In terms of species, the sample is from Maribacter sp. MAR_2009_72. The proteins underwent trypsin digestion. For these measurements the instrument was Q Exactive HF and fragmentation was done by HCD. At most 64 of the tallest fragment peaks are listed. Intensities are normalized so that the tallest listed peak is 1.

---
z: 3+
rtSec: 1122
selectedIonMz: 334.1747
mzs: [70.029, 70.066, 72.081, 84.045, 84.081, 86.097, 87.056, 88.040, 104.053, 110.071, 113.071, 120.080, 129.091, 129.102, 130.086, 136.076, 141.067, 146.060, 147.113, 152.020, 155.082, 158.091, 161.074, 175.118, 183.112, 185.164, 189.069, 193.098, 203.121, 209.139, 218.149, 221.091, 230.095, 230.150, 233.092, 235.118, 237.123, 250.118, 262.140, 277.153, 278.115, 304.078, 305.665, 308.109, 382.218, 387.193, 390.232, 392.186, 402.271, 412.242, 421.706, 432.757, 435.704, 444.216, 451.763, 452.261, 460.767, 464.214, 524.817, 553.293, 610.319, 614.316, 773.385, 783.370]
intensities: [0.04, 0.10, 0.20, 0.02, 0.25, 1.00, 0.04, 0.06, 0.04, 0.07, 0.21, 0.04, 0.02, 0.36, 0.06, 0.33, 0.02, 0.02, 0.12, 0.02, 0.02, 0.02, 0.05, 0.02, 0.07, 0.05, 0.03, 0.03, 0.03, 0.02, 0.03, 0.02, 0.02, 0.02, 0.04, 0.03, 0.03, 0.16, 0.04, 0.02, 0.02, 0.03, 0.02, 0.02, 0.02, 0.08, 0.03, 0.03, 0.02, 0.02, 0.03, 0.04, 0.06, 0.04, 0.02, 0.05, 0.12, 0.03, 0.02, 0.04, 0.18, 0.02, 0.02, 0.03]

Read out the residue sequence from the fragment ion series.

The precursor, m/z 334.1747 with charge state 3+, has neutral mass 999.502 Da.

The y-ion series, read from the C-terminus, with a start of 19.018 (water plus a proton):
y1 147.113: +128.095 = K
y2 262.140: +115.027 = D
y3 390.232: +128.092 = K
y4 553.293: +163.061 = Y
y5 610.319: +57.026 = G
y6 773.385: +163.066 = Y
Going from the last y ion to the whole peptide (MH+): 227.12 = a gap, perhaps A + R, or L/I + N, or Q + V

So far the sequence reads <gap 227.12>YGYKDK, with masses in place of the unread parts.

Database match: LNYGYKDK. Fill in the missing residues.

LN accounts for the 227.12 gap (calc. 227.127).
Calculated mass 999.503 Da; observed 999.502 Da.

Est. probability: 99%
Ions assigned:
immonium K-NH3 84.081
immonium L/I 86.097
immonium N 87.056
immonium D 88.040
y1-H2O 129.102
y1-NH3 130.086
immonium Y 136.076
y1 147.113
int(YG-CO) 193.098
int(YG) 221.091
int(NY-CO) 250.118
y2 262.140
y4 2+ 277.153
int(NY) 278.115
y5 2+ 305.665
y6 2+ 387.193
y3 390.232
y7-NH3 2+ 435.704
y7 2+ 444.216
int(GYKD) 464.214
y4 553.293
y5 610.319
y6 773.385